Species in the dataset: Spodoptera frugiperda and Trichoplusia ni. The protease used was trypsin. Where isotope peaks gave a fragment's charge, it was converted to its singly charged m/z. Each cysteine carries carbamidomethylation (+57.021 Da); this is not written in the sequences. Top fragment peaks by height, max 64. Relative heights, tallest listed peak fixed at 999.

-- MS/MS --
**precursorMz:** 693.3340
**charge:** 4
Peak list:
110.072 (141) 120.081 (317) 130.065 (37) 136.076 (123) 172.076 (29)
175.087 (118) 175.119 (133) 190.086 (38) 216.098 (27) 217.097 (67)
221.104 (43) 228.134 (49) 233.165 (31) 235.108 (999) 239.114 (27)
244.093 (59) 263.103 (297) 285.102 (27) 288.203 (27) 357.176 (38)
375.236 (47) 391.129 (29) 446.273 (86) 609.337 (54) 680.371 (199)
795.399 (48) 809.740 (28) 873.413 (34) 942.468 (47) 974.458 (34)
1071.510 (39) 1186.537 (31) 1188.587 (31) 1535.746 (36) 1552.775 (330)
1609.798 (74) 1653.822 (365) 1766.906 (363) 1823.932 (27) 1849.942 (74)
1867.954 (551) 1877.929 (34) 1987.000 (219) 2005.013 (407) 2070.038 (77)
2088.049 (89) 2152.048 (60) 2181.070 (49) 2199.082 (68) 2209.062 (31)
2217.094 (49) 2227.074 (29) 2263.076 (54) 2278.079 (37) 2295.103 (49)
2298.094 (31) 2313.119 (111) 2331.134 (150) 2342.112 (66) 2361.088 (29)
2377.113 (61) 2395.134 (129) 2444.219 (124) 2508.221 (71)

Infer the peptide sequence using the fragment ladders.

In neutral form, the 4+ precursor at m/z 693.3340 has a mass of 2769.307 Da.

y series, C-terminal residue first, counted from water plus a proton (19.018):
y1 175.119: +156.101 = R
y2 288.203: +113.084 = L/I
y3 375.236: +87.033 = S
y4 446.273: +71.037 = A
y5 609.337: +163.064 = Y
y6 680.371: +71.034 = A
y7 795.399: +115.028 = D
y8 942.468: +147.069 = F
y9 1071.510: +129.042 = E
y10 1186.537: +115.027 = D
y? 1552.775: +366.238 = an unresolved gap
y? 1653.822: +101.047 = T
y? 1766.906: +113.084 = L/I
y? 1867.954: +101.048 = T
y? 2005.013: +137.059 = H
y? 2152.048: +147.035 = M(+15.99)
y? 2395.134: +243.086 = a gap (could be D + Q, or E + N, or G + W, in either order)
y? 2508.221: +113.087 = L/I
Last y ion to MH+: 262.09 = a gap (could be D + F, or M + M, in either order)

Result: [262.09]L[243.086]M(+15.99)HTLT[366.238]DEFDAYASLR, incomplete where a mass is shown. Leu and Ile weigh the same, so both are written L.

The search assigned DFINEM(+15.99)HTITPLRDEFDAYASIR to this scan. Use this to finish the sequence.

DF accounts for the 262.09 gap (calc. 262.095).
NE accounts for the 243.086 gap (calc. 243.086).
PLR accounts for the 366.238 gap (calc. 366.238).
Its calculated mass is 2769.307 Da, and the precursor gives 2769.307.

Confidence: secure
Interpreted peaks:
ion	m/z
imm. H	110.072
imm. F	120.081
imm. Y	136.076
y1	175.119
int(NE-CO)	216.098
int(HT-H2O)	221.104
int(IN)	228.134
a2	235.108
int(HT)	239.114
int(NE)	244.093
b2	263.103
int(M(+15.99)H)	285.102
y2	288.203
int(INE)	357.176
y3	375.236
int(NEM(+15.99))	391.129
y4	446.273
y5	609.337
y6	680.371
y7	795.399
y8	942.468
y9	1071.510
y10	1186.537
y13-NH3	1535.746
y13	1552.775
y14	1653.822
y15	1766.906
y16-H2O	1849.942
y16	1867.954
y17-H2O	1987.000
y17	2005.013
y18-CH4SO	2088.049
y18	2152.048
y19-CH4SO	2217.094
y19-H2O	2263.076
y20-CH4SO	2331.134
y20-H2O	2377.113
y20	2395.134
y21-CH4SO	2444.219
y21	2508.221